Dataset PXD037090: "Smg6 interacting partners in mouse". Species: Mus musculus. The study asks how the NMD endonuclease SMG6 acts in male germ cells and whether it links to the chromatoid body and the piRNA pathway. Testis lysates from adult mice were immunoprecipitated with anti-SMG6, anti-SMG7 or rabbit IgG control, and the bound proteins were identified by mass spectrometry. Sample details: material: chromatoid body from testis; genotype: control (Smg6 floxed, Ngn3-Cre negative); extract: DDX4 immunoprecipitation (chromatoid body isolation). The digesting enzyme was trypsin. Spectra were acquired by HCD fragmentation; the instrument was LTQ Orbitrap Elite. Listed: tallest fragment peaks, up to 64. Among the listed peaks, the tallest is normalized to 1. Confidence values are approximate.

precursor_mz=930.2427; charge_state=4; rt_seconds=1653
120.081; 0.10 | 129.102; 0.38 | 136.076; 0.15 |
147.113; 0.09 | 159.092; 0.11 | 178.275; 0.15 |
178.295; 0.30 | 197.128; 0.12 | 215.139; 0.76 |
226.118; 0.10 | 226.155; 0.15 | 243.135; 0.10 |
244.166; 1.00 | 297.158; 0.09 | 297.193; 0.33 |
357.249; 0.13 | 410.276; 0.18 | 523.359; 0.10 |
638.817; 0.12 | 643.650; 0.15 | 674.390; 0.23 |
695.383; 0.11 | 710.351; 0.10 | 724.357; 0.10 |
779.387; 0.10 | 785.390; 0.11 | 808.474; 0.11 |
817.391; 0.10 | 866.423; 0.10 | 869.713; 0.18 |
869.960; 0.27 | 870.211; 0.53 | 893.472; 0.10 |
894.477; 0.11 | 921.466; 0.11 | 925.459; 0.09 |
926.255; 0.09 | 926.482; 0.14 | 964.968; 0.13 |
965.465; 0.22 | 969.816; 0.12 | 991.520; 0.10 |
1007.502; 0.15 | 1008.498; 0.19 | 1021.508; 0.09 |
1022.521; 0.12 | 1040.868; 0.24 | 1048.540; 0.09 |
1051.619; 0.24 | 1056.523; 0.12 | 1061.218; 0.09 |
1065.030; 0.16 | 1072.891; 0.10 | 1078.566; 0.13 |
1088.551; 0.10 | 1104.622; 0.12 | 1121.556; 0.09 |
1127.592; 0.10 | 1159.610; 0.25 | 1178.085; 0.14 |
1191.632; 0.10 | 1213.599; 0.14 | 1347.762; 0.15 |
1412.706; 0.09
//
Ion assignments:
immonium F	120.08
y1-H2O	129.10
y1	147.11
a2	215.14
y2-H2O	226.16
b2	243.14
y2	244.17
int(PAK)	297.19
y3	357.25
int(IPAK)	410.28
int(PAKII)	523.36
y12++	674.39
int(PTHFLV)	695.38
b18+++	724.36
b13-H2O++	785.39
y30++++	869.71
y30++++ isotope	869.96
y30++++ 2nd isotope	870.21
y9	1051.62
y12	1347.76
Peptide call: EIPAKIIFEDDRC[Carbamidomethyl]LAFHDISPQAPTHFLVIPK (confidence 60%)
Observed mass: 3716.942 Da